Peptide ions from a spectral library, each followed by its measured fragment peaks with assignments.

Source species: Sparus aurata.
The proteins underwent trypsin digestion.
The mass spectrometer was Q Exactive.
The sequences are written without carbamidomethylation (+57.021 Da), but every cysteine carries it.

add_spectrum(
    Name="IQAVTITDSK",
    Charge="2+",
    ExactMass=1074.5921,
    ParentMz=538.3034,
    mzs=[74.994, 86.097, 92.654, 110.497, 115.641, 125.546, 129.102, 130.086, 131.118, 144.322, 147.112, 152.794, 155.081, 183.076, 186.123, 196.439, 200.873, 224.681, 234.144, 242.149, 261.578, 313.187, 376.492, 407.878, 432.208, 450.218, 487.976, 546.778, 664.347, 834.455, 870.926, 931.605, 966.732],
    intensities=[6, 100, 30, 6, 7, 6, 7, 9, 27, 8, 6, 6, 7, 7, 33, 7, 6, 7, 18, 23, 7, 13, 6, 7, 10, 11, 7, 8, 14, 17, 7, 7, 8],
    annotation=["", "L/I immonium", "", "", "", "", "y1-H2O", "y1-NH3", "", "", "y1", "", "", "", "", "", "", "", "y2", "b2", "", "b3", "", "", "y4-H2O", "y4", "", "", "y6", "y8", "", "", ""]
)
Confidence in the match: firm, 99%

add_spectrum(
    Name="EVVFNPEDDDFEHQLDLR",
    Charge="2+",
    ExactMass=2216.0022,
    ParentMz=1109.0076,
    mzs=[171.148, 173.128, 175.118, 196.444, 196.452, 199.070, 199.143, 201.122, 204.085, 211.106, 219.148, 229.117, 240.133, 247.142, 258.143, 262.118, 282.893, 288.202, 310.174, 328.184, 339.201, 357.211, 361.185, 403.228, 438.271, 442.024, 644.370, 762.362, 781.427, 785.821, 790.358, 814.862, 815.359, 859.369, 870.266, 872.384, 882.402, 1057.538, 1099.995, 1101.442, 1172.567, 1232.591, 1287.592, 1288.593, 1296.593, 1315.696, 1341.522, 1402.616, 1465.645, 1515.713, 1531.659, 1554.710, 1579.710, 1580.693, 1628.707, 1699.786, 1724.755, 1742.748, 1743.753, 1763.783, 1768.107, 1889.814, 1890.818, 1929.838],
    intensities=[15, 14, 31, 15, 14, 12, 33, 37, 13, 12, 13, 65, 17, 13, 15, 13, 13, 66, 15, 42, 38, 18, 14, 19, 13, 15, 19, 20, 25, 14, 27, 35, 42, 12, 11, 15, 24, 29, 11, 16, 20, 18, 18, 18, 40, 15, 20, 22, 17, 12, 18, 16, 19, 20, 100, 39, 11, 14, 23, 47, 13, 13, 20, 12],
    annotation=["internal-VV-CO", "", "y1", "", "", "", "internal-VV", "a2", "", "b2-H2O", "internal-VF-CO", "b2", "", "internal-VF", "", "internal-FN", "", "y2", "b3-H2O", "b3", "", "", "internal-VFN", "y3", "", "", "y5", "", "y6", "", "", "y13 2+", "y13 2+ 13C", "", "", "", "", "y8", "prec-H2O 2+", "", "y9", "", "y10", "y10 13C", "", "", "", "y11", "", "", "y12", "", "", "", "y13", "", "y14-H2O", "y14", "y14 13C", "", "", "y15", "y15 13C", ""]
)
Confidence in the match: firm, 99%

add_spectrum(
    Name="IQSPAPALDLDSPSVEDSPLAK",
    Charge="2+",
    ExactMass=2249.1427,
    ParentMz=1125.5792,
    mzs=[169.097, 183.150, 196.441, 218.149, 237.542, 242.149, 258.120, 258.199, 282.181, 301.849, 322.938, 329.181, 359.120, 364.878, 369.442, 390.362, 397.206, 428.288, 428.860, 434.412, 515.317, 556.482, 652.327, 712.350, 759.390, 877.441, 877.946, 961.991, 962.241, 1005.508, 1042.539, 1043.544, 1060.537, 1104.604, 1105.603, 1106.590, 1129.569, 1130.573, 1144.554, 1244.596, 1357.685, 1472.702, 1586.813, 1753.881, 1922.941, 1959.981],
    intensities=[41, 20, 18, 22, 19, 54, 16, 17, 27, 19, 16, 32, 19, 17, 16, 20, 36, 39, 20, 18, 49, 23, 20, 21, 35, 34, 59, 35, 24, 29, 57, 63, 24, 93, 99, 21, 47, 56, 100, 48, 62, 25, 24, 72, 24, 26],
    annotation=["", "", "", "y2", "", "b2", "", "", "internal-PAL", "", "", "b3", "", "", "", "", "internal-PALD", "y4", "", "", "y5", "", "", "", "y7", "y17 2+", "y17 2+ 13C", "", "", "", "y10", "y10 13C", "", "", "", "", "y11", "y11 13C", "", "y12", "y13", "y14", "", "y17", "", ""]
)
Confidence in the match: firm, 99%

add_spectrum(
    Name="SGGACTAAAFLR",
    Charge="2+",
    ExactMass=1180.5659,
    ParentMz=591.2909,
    mzs=[84.044, 84.081, 86.096, 89.071, 101.071, 102.055, 104.053, 110.071, 120.080, 129.065, 129.101, 130.085, 131.117, 133.042, 136.075, 141.101, 143.117, 145.060, 147.112, 149.073, 171.075, 173.127, 175.118, 183.111, 183.148, 187.143, 200.101, 200.138, 201.122, 202.081, 211.143, 215.138, 225.122, 229.117, 233.163, 242.148, 244.164, 245.123, 260.104, 273.117, 286.138, 288.201, 292.127, 340.184, 371.226, 391.231, 391.738, 392.193, 411.220, 435.268, 506.306, 539.315, 572.336, 577.342, 646.299, 648.378, 749.425, 782.471, 789.423, 890.464, 909.454, 921.471, 932.458, 952.575],
    intensities=[16, 27, 100, 7, 17, 12, 39, 9, 47, 6, 37, 10, 11, 13, 12, 7, 9, 9, 20, 11, 6, 6, 20, 6, 8, 7, 13, 15, 55, 37, 10, 5, 5, 30, 9, 11, 9, 9, 8, 15, 70, 7, 8, 12, 6, 6, 16, 7, 14, 6, 12, 17, 5, 18, 7, 23, 31, 47, 12, 6, 25, 8, 5, 9],
    annotation=["", "", "L/I immonium", "", "", "", "", "", "F immonium", "", "", "", "", "C(cam) immonium", "", "", "", "b2", "", "", "", "", "y1", "", "", "", "", "", "", "b3", "", "", "", "", "", "", "", "a4", "", "b4", "", "y2", "", "", "", "", "", "", "", "y3", "y4", "", "", "y5", "", "y6", "y7", "", "", "", "y8", "", "", ""]
)
Confidence in the match: firm, 99%